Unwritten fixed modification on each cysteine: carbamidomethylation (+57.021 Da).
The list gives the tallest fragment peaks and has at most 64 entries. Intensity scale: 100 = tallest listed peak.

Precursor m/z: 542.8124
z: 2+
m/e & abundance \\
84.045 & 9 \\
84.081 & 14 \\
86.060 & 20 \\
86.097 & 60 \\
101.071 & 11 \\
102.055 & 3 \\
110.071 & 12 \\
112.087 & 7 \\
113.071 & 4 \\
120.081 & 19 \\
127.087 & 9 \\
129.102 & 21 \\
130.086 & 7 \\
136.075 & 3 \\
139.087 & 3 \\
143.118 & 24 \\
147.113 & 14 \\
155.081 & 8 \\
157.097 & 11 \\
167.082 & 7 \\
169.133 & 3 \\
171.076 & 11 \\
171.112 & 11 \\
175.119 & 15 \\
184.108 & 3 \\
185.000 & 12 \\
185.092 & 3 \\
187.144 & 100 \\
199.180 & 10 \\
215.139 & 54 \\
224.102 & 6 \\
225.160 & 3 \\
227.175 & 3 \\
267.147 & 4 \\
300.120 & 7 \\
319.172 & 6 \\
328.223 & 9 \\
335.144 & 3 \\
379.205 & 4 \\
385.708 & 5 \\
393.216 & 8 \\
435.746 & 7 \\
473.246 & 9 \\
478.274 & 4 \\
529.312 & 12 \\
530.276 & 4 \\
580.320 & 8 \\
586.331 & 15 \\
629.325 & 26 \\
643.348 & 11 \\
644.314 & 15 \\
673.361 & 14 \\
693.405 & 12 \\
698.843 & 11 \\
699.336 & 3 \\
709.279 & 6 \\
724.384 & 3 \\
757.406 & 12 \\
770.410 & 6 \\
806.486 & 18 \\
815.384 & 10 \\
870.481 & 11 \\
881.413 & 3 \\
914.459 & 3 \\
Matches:
  TLLLNHM[Oxidation]VK (confident)
Mods: oxidation on M7; Calculated mass: 1083.6111 Da; Intensity explained: 53%; Bonds covered: 6 of 8; Neutral mass: 1083.610 Da
Fragment assignments: immonium K-NH3 at 84.081 | immonium L/I at 86.097 | immonium H at 110.071 | y(1)-H2O at 129.102 | y(1)-NH3 at 130.086 | y(1) at 147.113 | a(2) at 187.144 | internal LL-CO at 199.180 | b(2) at 215.139 | internal LL at 227.175 | b(3) at 328.223 | y(6)++ at 379.205 | y(3) at 393.216 | y(7)++ at 435.746 | internal LLNH at 478.274 | y(4) at 530.276 | y(5)-CH4SO at 580.320 | y(5) at 644.314 | y(6)-CH4SO at 693.405 | y(6) at 757.406 | y(7)-CH4SO at 806.486 | y(7) at 870.481

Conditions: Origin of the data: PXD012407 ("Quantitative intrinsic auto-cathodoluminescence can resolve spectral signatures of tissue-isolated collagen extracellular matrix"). The experiment used Q Exactive as its mass spectrometer.